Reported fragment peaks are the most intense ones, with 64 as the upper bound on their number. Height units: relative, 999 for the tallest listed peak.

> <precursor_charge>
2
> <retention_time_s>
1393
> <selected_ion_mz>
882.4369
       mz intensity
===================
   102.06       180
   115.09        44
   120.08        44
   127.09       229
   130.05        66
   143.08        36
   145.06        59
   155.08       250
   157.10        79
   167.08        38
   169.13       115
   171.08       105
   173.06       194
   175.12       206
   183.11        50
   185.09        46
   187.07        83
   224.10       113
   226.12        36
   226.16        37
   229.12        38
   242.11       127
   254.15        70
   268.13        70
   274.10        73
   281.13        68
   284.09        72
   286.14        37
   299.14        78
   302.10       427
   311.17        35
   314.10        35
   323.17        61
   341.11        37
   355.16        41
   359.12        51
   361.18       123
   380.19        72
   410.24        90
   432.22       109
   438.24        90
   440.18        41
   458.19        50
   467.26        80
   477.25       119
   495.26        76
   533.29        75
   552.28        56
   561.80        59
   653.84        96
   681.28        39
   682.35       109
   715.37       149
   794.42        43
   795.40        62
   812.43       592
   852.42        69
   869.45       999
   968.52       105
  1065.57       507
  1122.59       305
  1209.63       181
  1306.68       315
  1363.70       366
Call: DGEVGPSGPVGPP(+15.99)GLAGER
Confidence in the match: 70%
Close rivals: -
Measured neutral mass: 1762.859 Da
Annotation:
imm(E): 102.06
internal GP-CO: 127.09
internal P(+15.99)G-CO: 143.08
a2: 145.06
internal GP: 155.08
internal VG: 157.10
internal PS-H2O: 167.08
internal P(+15.99)G: 171.08
b2: 173.06
y1: 175.12
internal PS: 185.09
internal GE: 187.07
internal GPS-H2O: 224.10
internal EV: 229.12
internal GPS: 242.11
internal VGP: 254.15
internal GPP(+15.99): 268.13
a3: 274.10
b3-H2O: 284.09
internal GEV: 286.14
internal GPSG: 299.14
b3: 302.10
internal GPVG: 311.17
y3: 361.18
y4: 432.22
internal PSGPV: 438.24
b5-H2O: 440.18
b5: 458.19
internal PSGPVG: 495.26
y11++: 533.29
y12++: 561.80
y14++: 653.84
b8-H2O: 681.28
y15++: 682.35
y7: 715.37
y8-H2O: 794.42
y8-NH3: 795.40
y8: 812.43
y9-NH3: 852.42
y9: 869.45
y10: 968.52
y11: 1065.57
y12: 1122.59
y13: 1209.63
y14: 1306.68
y15: 1363.70

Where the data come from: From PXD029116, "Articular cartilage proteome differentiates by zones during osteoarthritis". Organism of origin: Homo sapiens. Conditions of this sample: material: articular cartilage; extract: deep zone. Digestion was done with trypsin. Spectra were acquired on Q Exactive.